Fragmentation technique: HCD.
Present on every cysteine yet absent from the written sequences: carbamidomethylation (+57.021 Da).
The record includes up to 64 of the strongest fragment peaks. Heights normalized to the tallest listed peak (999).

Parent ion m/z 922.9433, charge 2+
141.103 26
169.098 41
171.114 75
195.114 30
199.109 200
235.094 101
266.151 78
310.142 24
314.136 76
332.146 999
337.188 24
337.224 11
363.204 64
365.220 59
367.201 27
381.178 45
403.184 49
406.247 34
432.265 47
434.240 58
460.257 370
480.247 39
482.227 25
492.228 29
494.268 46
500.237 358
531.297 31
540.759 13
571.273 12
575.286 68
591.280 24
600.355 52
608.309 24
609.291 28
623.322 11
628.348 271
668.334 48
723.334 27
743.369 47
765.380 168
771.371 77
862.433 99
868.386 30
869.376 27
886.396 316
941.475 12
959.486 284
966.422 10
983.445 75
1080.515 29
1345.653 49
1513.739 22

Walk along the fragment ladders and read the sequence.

The neutral mass of the precursor (m/z 922.9433, 2+) is 1843.872 Da.

y-ion ladder, read starting at the C-terminus, from H2O plus a proton (19.018):
y2 235.094: +216.076 = a mass that would fit D + T, or E + S
y3 332.146: +97.052 = P
y4 403.184: +71.038 = A
y5 500.237: +97.053 = P
y6 571.273: +71.036 = A
y7 668.334: +97.061 = P
y8 765.380: +97.046 = P
y9 862.433: +97.053 = P
y10 959.486: +97.053 = P
The whole peptide (MH+) lies 885.39 above the last y ion, matching a gap of unknown composition

The b ions, taken from the N-terminus, build up from a proton (1.007):
b? 310.142: +309.135 = a gap of unknown composition
b? 381.178: +71.036 = A
b? 480.247: +99.069 = V
b? 609.291: +129.044 = E
b? 723.334: +114.043 = N
b? 886.396: +163.062 = Y
b? 983.445: +97.049 = P
b? 1345.653: +362.208 = a gap of unknown composition
b? 1513.739: +168.086 = a mass that would fit A + P
From the last b ion up to MH+ less water: 313.13 = a gap of unknown composition

Partial sequence: <gap 309.135>AVENYPPPPAPAP<gap 216.076>.

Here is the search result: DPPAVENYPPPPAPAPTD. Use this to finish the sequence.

309.135: DPP, 309.132 by calculation
216.076: TD, 216.075 by calculation
Its calculated mass is 1843.863 Da, and the precursor gives 1843.872.

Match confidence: very high, 99%
Assigned peaks: 235.09 y2, 332.15 y3, 403.18 y4, 500.24 y5, 571.27 y6, 668.33 y7, 765.38 y8, 862.43 y9, 959.49 y10, 310.14 b3, 381.18 b4, 480.25 b5, 609.29 b6, 723.33 b7, 886.40 b8, 983.45 b9, 1345.65 b13, 1513.74 b15, 314.14 y3-H2O, 482.23 y5-H2O, 941.48 y10-H2O, 591.28 b6-H2O, 868.39 b8-H2O, 869.38 b8-NH3, 966.42 b9-NH3, 141.10 internal-PA-CO, 169.10 internal-PA, 171.11 internal-AV, 195.11 internal-PP, 199.11 internal-PT, 266.15 internal-PPA, 337.19 internal-PAPA, 363.20 internal-PPPA, 365.22 internal-PPAV, 367.20 internal-PAPT, 434.24 internal-PPAPA, 460.26 internal-PPPPA, 531.30 internal-PPPAPA, 608.31 internal-PPAVEN